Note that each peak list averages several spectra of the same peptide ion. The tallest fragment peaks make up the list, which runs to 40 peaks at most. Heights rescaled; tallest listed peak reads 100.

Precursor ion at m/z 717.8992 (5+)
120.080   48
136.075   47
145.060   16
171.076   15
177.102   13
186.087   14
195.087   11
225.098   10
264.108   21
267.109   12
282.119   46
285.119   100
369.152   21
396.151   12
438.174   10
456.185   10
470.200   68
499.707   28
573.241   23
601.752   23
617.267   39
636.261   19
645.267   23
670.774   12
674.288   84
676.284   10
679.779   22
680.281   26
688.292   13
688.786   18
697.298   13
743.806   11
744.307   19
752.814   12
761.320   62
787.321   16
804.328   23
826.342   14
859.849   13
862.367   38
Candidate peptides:
* SGHSSYGQHGFGSSQSSGYGQHGSSSGQTSGFGQHE (prob. 0.99)
Theoretical neutral mass: 3584.4598 Da
Explained intensity: 90%
Bond coverage: 17 of 35
Protein: Filaggrin-2 (FLG2, Q5D862)
Protein positions: 688-723
Species: Homo sapiens
Order not shown by the fragments: S1-G2, Y6-Q8, H9-G10, S16-Q28, G33-Q34, H35-E36
Annotation: {"120.080": "immonium F", "136.075": "immonium Y", "145.060": "b2", "186.087": "GQ internal", "195.087": "GH internal", "225.098": "HS internal", "264.108": "b3-18", "267.109": "y2-18", "282.119": "b3", "285.119": "y2", "369.152": "b4", "396.151": "y3-17", "438.174": "b5-18", "456.185": "b5", "470.200": "y4", "499.707": "b10^2", "573.241": "b11^2", "601.752": "b12^2", "617.267": "y5", "636.261": "b13-18^2", "645.267": "b13^2", "674.288": "y6", "679.779": "b14-18^2", "680.281": "b14-18^2 M+1", "688.786": "b14^2", "743.806": "b15-18^2", "744.307": "b15-18^2 M+1", "752.814": "b15^2", "761.320": "y7", "804.328": "b8", "859.849": "b18-17^2", "862.367": "y8"}

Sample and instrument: Species: Homo sapiens. The experiment used HCD for fragmentation.